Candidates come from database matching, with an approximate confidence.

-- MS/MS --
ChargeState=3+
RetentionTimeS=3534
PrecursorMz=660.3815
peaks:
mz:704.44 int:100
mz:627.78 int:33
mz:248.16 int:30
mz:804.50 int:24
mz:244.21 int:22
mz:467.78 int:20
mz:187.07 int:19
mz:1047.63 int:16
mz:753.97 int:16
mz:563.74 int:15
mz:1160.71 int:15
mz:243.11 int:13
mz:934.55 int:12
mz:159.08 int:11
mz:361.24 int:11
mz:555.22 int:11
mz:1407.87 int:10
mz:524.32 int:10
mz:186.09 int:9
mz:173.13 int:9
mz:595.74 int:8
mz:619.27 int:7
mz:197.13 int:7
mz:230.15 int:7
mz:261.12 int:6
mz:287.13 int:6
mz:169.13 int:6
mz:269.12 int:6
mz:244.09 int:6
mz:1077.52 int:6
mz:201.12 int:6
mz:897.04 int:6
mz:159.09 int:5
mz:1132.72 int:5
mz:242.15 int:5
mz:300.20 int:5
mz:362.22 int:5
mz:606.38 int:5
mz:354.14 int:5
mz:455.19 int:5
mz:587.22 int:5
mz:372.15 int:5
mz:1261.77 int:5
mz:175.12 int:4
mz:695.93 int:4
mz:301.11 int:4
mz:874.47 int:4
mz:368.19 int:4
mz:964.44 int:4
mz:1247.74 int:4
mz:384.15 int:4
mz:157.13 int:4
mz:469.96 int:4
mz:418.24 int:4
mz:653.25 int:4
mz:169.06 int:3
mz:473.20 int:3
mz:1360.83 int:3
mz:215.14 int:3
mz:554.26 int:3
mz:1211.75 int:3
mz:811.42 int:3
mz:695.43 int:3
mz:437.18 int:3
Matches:
#1 AN(deam)GQTVPVAIRPSNVIITK (strong, 85%)
Formula: C87H151N25O27
Calculated monoisotopic mass: 1978.1211 Da
Intensity explained: 55%
Protein: 60S ribosomal protein L26, putative (EHI_111570, C4M569)
Protein positions: 88-106
Organism: Entamoeba histolytica
Neutral mass: 1978.123 Da
Residues whose order the peaks leave open: A1-N2, P7-V8, A9-I16, T18-K19
Fragment matches: 159.08 [a2], 169.06 [b2-H2O], 169.13 [int. VP-CO], 173.13 [int. TV-CO], 186.09 [int. GQ], 187.07 [b2], 197.13 [int. VP], 201.12 [int. TV], 215.14 [int. IT], 230.15 [y2-H2O], 244.09 [b3], 248.16 [y2], 269.12 [int. GQT-H2O], 287.13 [int. GQT], 301.11 [int. N(deam)GQ], 354.14 [b4-H2O], 361.24 [y3], 372.15 [b4], 455.19 [b5-H2O], 473.20 [b5], 554.26 [b6-H2O], 606.38 [y11^2], 695.43 [y13-H2O^2], 695.93 [y13-NH3^2], 704.44 [y13^2], 753.97 [y14^2], 804.50 [y15^2], 897.04 [y17^2], 1211.75 [y11], 1407.87 [y13]

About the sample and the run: The material is from Entamoeba histolytica HM-1:IMSS. The sample: strain: HM-1:IMSS; material: trophozoites; genotype: HA-EhRacM overexpression; treatment: DSP crosslinking; medium: BIS medium; extract: anti-HA co-immunoprecipitation eluate. The digesting enzyme was trypsin. Acquisition instrument: Orbitrap Fusion Lumos.